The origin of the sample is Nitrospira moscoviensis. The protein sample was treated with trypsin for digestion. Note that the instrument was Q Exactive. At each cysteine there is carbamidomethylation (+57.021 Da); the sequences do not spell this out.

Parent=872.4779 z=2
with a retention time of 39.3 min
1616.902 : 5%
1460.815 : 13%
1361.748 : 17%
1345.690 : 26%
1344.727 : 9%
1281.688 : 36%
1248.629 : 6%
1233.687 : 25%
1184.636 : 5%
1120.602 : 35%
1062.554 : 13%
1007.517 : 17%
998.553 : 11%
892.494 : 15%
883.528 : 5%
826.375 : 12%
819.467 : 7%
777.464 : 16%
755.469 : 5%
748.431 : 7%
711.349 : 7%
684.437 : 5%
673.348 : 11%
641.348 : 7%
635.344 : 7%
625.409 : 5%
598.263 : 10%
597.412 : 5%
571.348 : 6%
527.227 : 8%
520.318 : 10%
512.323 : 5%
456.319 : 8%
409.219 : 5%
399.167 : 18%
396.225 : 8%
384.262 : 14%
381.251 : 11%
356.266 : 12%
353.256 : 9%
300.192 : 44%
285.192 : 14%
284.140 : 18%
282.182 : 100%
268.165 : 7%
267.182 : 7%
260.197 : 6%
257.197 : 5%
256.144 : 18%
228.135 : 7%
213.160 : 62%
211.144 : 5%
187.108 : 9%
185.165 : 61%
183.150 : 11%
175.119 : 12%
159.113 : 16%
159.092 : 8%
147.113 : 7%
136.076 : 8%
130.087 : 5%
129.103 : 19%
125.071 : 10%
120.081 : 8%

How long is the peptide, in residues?
A total of 15 residues.

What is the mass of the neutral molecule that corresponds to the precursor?
M = (m/z − 1.00728) × 2 = 1742.941 Da.

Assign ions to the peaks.
129.10 is y1-H2O | 130.09 is y1-NH3 | 147.11 is y1 | 159.09 is imm(W) | 159.11 is internal-VS-CO | 185.17 is a2 | 187.11 is internal-VS | 213.16 is b2 | 256.14 is internal-PW-CO | 260.20 is y2 | 282.18 is b3-H2O | 284.14 is internal-PW | 300.19 is b3 | 381.25 is b4-H2O | 399.17 is internal-PWD | 456.32 is y4-CH4SO | 520.32 is y4 | 527.23 is internal-PWDQ | 571.35 is y5-CH4SO | 598.26 is internal-PWDQA | 635.34 is y5 | 641.35 is y11-CH4SO++ | 673.35 is y11++ | 711.35 is internal-PWDQAL | 748.43 is y6 | 755.47 is y7-CH4SO | 819.47 is y7 | 883.53 is y8-CH4SO | 998.55 is y9-CH4SO | 1062.55 is y9 | 1184.64 is y10-CH4SO | 1248.63 is y10 | 1281.69 is y11-CH4SO | 1345.69 is y11

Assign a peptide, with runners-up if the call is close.
- LVSVPWDQALDM[Oxidation]LLK | firm
Further peaks fit a co-eluting peptide: KGVVQILDDLAALAYR, 2+, precursor 873.01. Ions: 175.12 is y1 | 285.19 is b3 | 384.26 is b4 | 409.22 is y3 | 512.32 is b5 | 625.41 is b6 | 777.46 is y7 | 892.49 is y8 | 1007.52 is y9 | 1120.60 is y10 | 1233.69 is y11 | 1361.75 is y12 | 1460.82 is y13 | 1616.90 is y15